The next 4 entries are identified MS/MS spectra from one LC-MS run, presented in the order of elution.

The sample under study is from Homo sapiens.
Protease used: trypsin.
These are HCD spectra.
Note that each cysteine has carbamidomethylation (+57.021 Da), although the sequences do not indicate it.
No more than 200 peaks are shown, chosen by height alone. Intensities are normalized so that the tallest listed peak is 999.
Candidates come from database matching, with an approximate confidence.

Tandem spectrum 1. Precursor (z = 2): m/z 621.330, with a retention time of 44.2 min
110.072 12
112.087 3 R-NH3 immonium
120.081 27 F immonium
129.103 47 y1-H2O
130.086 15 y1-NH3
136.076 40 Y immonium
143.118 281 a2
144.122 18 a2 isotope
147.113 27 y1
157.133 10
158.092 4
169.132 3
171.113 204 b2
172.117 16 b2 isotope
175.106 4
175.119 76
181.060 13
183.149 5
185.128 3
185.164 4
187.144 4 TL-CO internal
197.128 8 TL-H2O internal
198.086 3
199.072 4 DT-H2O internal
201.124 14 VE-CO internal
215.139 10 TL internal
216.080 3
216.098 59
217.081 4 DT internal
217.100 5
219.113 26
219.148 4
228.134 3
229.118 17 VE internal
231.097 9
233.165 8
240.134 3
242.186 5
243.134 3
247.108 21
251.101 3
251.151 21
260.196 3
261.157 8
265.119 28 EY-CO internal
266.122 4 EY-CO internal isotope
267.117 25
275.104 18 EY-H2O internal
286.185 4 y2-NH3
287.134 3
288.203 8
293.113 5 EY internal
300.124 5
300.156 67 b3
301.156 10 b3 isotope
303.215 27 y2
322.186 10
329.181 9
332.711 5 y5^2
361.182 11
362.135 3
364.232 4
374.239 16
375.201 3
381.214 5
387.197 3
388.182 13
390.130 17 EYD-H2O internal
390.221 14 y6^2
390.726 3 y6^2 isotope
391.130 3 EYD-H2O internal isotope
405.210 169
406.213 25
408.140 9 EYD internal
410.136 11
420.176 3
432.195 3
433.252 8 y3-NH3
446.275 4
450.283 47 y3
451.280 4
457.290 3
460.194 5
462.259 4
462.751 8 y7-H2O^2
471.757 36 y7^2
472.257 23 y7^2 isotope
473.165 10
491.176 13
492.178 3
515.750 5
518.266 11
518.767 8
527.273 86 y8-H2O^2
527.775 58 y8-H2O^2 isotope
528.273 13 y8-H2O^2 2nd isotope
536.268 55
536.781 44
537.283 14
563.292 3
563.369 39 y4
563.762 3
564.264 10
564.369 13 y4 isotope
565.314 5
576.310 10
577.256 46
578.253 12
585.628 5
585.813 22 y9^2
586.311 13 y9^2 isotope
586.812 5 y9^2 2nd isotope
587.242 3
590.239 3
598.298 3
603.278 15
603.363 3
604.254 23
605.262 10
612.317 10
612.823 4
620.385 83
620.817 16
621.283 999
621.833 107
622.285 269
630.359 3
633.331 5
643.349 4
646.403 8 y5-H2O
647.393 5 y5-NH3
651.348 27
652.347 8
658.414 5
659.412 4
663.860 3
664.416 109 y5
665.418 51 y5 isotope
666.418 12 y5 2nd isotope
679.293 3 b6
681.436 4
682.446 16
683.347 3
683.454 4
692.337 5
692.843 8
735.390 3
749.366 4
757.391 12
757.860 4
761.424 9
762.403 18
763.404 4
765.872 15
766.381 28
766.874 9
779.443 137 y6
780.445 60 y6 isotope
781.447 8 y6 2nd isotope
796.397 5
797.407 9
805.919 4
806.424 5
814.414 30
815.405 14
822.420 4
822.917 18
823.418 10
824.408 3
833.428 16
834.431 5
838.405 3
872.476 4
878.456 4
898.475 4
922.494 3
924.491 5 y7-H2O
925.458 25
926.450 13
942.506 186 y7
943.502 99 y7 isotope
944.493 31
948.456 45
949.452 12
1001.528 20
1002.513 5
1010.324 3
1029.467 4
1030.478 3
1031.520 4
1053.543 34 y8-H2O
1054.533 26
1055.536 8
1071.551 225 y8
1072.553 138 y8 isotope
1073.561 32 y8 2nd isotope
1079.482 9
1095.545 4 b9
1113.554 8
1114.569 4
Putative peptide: AVEYDTLFRK 0.99
Monoisotopic mass: 1240.6452 Da
Order not shown by the fragments: none

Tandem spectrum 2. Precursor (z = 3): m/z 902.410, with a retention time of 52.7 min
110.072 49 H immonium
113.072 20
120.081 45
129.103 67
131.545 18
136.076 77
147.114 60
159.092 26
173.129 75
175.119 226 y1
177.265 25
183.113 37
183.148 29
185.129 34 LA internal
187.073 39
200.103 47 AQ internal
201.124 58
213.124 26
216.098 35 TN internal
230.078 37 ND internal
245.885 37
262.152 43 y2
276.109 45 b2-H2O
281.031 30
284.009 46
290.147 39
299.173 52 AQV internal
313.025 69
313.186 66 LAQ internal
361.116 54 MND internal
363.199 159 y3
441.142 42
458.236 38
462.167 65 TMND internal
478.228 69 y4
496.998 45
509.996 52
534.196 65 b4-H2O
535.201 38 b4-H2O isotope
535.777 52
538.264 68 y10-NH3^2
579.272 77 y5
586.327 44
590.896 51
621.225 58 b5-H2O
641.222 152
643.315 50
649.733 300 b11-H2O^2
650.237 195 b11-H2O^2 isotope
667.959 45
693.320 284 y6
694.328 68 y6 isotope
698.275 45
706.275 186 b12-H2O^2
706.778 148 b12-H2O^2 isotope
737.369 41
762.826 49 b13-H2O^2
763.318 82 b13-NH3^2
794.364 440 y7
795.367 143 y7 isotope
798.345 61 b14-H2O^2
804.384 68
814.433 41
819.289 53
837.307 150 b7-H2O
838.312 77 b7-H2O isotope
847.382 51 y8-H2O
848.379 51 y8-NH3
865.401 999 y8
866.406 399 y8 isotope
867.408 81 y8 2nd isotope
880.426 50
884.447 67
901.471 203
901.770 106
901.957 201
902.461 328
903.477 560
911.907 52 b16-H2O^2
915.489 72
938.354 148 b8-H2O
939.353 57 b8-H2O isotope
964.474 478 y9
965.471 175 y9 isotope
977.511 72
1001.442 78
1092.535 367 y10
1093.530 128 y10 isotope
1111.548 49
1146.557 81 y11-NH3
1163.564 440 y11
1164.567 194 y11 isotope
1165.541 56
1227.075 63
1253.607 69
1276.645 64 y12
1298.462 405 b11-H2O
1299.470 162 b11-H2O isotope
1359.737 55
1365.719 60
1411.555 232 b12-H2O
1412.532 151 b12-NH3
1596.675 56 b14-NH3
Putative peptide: [Acetyl]-NHEESSETMNDLLAQVATNTDTSR 0.99
Monoisotopic mass: 2704.1882 Da
Order not shown by the fragments: N1-L12

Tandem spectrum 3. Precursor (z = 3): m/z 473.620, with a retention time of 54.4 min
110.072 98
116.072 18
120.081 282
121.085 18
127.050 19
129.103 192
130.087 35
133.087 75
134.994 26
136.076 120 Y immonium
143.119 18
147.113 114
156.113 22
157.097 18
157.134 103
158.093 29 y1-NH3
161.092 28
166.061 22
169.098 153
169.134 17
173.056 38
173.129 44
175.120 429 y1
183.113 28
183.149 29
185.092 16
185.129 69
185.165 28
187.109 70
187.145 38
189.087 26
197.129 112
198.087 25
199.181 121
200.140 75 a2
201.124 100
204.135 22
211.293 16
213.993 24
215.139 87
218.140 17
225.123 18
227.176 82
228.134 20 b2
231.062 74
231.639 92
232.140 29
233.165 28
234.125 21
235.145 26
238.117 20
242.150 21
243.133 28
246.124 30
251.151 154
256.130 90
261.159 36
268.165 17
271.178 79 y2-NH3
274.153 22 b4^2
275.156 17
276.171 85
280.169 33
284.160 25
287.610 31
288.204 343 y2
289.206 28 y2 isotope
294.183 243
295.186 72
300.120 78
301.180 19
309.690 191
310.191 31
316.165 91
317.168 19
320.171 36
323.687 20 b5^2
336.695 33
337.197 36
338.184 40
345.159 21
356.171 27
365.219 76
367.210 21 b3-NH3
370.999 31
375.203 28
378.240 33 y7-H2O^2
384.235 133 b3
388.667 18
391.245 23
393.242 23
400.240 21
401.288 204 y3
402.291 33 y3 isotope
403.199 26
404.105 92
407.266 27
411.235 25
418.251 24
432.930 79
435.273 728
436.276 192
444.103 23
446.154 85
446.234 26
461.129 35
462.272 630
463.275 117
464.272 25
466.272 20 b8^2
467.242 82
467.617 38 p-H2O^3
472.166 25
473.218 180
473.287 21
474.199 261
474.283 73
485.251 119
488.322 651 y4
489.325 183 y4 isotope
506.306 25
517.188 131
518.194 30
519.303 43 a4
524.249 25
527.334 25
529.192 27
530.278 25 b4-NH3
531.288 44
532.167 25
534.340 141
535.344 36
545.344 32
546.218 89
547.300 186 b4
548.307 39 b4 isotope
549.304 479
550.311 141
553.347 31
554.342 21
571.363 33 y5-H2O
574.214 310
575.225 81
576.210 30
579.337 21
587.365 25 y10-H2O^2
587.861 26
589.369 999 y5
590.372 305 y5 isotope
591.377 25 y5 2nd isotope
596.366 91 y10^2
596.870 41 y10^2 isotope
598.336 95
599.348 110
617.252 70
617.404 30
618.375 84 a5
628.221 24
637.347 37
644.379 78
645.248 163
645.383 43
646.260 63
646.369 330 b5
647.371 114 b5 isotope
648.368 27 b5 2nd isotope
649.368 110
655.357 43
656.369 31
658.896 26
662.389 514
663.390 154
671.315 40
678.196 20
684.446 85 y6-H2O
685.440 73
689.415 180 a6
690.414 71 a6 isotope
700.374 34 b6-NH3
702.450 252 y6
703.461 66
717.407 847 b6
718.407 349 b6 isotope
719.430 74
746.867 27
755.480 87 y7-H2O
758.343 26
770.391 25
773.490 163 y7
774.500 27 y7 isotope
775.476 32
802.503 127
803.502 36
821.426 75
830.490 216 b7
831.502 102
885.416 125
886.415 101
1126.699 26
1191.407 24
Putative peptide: NIRYVALTSLLR 0.99
Monoisotopic mass: 1417.8405 Da
Order not shown by the fragments: N1-I2

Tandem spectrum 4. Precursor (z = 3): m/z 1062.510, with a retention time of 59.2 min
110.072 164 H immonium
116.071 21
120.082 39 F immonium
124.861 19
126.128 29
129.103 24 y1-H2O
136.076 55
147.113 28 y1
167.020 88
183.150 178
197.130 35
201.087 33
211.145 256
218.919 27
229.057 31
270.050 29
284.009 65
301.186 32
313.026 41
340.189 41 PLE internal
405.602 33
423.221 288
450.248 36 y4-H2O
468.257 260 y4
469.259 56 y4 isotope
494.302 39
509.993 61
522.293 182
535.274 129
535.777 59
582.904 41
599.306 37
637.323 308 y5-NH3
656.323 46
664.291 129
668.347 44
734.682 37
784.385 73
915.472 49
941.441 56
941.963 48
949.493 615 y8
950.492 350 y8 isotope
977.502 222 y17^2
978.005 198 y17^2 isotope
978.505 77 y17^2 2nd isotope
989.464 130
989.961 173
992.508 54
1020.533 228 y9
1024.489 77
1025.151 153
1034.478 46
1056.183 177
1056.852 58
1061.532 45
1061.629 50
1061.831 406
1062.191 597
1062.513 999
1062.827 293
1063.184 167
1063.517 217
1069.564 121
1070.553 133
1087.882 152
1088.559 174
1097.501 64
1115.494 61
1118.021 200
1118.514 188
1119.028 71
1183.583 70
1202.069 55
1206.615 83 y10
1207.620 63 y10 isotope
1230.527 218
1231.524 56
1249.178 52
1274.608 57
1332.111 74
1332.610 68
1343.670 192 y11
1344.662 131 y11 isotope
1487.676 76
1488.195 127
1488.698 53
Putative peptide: [Acetyl]-LGPDVDFSEDDPLEATVHWAPPTWPSHK 0.90
Monoisotopic mass: 3184.4778 Da
Order not shown by the fragments: L1-D11, P12-V17, P21-W24, P25-H27